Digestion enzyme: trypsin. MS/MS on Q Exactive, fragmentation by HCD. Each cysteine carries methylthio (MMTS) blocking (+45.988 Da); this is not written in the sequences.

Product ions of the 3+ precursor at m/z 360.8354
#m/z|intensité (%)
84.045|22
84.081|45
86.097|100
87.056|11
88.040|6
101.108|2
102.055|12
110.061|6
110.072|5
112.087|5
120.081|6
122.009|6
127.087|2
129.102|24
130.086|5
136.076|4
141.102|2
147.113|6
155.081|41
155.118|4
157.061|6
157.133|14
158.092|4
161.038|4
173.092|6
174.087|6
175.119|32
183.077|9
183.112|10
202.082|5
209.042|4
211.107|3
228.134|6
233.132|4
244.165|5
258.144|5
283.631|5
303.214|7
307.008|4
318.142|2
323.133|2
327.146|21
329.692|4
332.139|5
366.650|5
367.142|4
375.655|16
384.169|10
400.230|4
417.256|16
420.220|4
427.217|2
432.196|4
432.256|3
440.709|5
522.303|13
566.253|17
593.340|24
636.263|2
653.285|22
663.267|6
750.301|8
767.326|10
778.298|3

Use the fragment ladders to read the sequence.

At charge 3+, a precursor m/z of 360.8354 gives a neutral mass of 1079.484 Da.

y series, reading in from the C-terminus, initial value water plus a proton (19.018):
y1 175.119: +156.101 = R
y2 303.214: +128.095 = K
y3 417.256: +114.042 = N
y4 566.253: +148.997 = C(+45.99)
y5 653.285: +87.032 = S
y6 767.326: +114.041 = N
Step from the final y ion to the whole peptide (MH+): 313.17 = a stretch of undetermined residues

Putting the steps together: (313.17 Da)NSCNKR. This is not a full sequence.

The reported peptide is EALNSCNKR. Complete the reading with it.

EAL accounts for the 313.17 gap (calc. 313.164).
Total: 1079.485 Da calculated, 1079.484 Da from the precursor.

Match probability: 99%
Assignments:
mz,ion
84.045,imm(E-H2O)
84.081,imm(K-NH3)
86.097,imm(L/I)
87.056,imm(N)
101.108,imm(K)
102.055,a(1)
112.087,imm(R-NH3)
158.092,y(1)-NH3
173.092,a(2)
174.087,int NS-CO
175.119,y(1)
183.077,b(2)-H2O
202.082,int NS
228.134,int LN
283.631,y(4) 2+
303.214,y(2)
318.142,y(5)-H2O 2+
327.146,y(5) 2+
375.655,y(6)-NH3 2+
384.169,y(6) 2+
400.230,y(3)-NH3
417.256,y(3)
432.196,y(7)-NH3 2+
440.709,y(7) 2+
566.253,y(4)
636.263,y(5)-NH3
653.285,y(5)
750.301,y(6)-NH3
767.326,y(6)